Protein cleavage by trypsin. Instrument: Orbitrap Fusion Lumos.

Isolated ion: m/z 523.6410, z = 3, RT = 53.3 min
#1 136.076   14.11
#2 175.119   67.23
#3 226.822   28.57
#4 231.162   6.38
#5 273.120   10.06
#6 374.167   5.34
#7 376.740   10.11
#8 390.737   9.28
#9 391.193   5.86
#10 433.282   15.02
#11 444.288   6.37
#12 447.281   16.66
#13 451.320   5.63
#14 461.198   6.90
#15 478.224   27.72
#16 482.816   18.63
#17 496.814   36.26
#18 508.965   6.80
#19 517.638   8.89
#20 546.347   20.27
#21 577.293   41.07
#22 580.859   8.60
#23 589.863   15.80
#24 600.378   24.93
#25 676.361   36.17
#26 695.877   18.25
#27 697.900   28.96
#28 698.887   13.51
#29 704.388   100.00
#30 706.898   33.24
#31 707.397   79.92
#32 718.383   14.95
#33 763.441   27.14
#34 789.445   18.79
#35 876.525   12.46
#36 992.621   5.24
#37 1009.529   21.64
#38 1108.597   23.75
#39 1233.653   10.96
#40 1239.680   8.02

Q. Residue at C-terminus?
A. Arginine (R)

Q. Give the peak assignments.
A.
175.119  y1
391.193  y3
478.224  y4
577.293  y5
676.361  y6
789.445  y7
1009.529  y9
1108.597  y10
231.162  b1²⁺
390.737  b4²⁺
447.281  b5²⁺
992.621  b6
496.814  b6²⁺
546.347  b7²⁺
589.863  b8²⁺
697.900  b10²⁺
273.120  y2-NH3
374.167  y3-NH3
461.198  y4-NH3
600.378  b3-NH3
763.441  b4-NH3
876.525  b5-NH3
580.859  b8-H2O²⁺
517.638  parent-H2O³⁺
136.076  imm Y

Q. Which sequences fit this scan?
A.
1. [TMTpro]-RVGYLVVSTDR (prob. 99%)

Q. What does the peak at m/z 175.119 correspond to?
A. m/z 175.119 is y1: the last residue (R), charge 1+.

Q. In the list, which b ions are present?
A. b1, b4, b5, b6, b7, b8 and b10.

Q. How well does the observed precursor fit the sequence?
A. Against the calculated m/z of 523.6408, the error is +0.3 ppm.